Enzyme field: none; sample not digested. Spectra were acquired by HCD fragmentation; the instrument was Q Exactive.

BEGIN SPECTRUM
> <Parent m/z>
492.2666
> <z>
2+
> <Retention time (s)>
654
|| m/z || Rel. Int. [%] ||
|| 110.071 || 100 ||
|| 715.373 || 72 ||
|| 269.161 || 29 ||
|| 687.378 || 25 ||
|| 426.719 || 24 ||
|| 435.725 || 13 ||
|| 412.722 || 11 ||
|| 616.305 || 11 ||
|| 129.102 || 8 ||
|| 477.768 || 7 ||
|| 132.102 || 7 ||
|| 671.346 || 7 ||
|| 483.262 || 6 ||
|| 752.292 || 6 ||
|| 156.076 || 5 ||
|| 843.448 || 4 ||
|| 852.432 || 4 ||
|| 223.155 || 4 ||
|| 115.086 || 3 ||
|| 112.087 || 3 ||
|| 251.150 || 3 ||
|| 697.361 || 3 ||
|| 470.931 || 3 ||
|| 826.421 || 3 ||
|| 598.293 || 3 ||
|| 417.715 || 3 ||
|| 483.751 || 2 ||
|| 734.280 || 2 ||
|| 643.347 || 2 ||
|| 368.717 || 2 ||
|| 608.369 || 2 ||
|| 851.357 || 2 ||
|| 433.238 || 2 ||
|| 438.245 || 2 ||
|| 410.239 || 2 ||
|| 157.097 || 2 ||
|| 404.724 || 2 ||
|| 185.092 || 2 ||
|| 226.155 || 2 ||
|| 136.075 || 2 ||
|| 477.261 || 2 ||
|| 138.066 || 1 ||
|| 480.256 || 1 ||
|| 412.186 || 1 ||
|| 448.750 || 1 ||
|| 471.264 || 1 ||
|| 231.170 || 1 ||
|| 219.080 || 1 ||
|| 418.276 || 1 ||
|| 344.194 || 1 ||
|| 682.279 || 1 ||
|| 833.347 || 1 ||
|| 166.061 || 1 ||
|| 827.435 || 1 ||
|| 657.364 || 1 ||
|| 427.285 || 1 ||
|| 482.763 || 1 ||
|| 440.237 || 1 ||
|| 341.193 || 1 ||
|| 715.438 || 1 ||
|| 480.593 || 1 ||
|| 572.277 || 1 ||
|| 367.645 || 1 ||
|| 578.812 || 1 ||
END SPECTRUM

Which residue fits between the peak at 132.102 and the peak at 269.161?
The step is 137.059; histidine (H) has residue mass 137.059 and matches it.

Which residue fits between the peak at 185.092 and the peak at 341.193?
The match is arginine (R): gap 156.101, residue mass 156.101.

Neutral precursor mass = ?
982.519 Da, i.e. (m/z − 1.00728) × 2.

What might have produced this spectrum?
#1 SPRSSTVHI [99%]

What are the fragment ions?
132.102 y1; 269.161 y2; 448.750 y8^2; 185.092 b2; 341.193 b3; 616.305 b6; 715.373 b7; 852.432 b8; 426.719 b8^2; 251.150 y2-H2O; 440.237 y8-NH3^2; 598.293 b6-H2O; 697.361 b7-H2O; 417.715 b8-H2O^2; 157.097 a2; 687.378 a7; 483.262 prec-H2O^2; 483.751 prec-NH3^2; 110.071 Imm-H; 112.087 Imm-R-NH3